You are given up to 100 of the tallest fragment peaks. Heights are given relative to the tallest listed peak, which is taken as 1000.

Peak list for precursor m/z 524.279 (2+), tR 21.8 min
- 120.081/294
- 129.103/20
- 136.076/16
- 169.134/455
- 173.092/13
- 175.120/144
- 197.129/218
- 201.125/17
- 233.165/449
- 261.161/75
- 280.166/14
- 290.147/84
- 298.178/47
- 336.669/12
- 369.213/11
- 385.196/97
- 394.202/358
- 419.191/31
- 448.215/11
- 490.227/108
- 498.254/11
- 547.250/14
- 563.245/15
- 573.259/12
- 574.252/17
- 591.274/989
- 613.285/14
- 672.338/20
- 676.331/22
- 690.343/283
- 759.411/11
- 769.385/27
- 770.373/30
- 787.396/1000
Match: FLPSDINGGK
Certainty: high
Modifications: none | Molecular formula: C47H74N12O15 | Monoisotopic mass: 1046.5397 Da | Share of listed intensity explained: 55% | Bonds covered: 3 of 9 | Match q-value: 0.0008
Labelled peaks: 120.08 is immonium F | 129.10 is y1-H2O+ | 233.17 is a2+ | 261.16 is b2+ | 280.17 is int(LPS-H2O) | 298.18 is int(LPS) | 336.67 is y7-H2O++ | 385.20 is y8-H2O++ | 394.20 is y8++ | 672.34 is y7-H2O+ | 690.34 is y7+ | 769.39 is b7-H2O+ | 770.37 is b7-NH3+ | 787.40 is b7+

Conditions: The proteins underwent trypsin digestion. For these measurements the instrument was Orbitrap Fusion Lumos and fragmentation was done by HCD.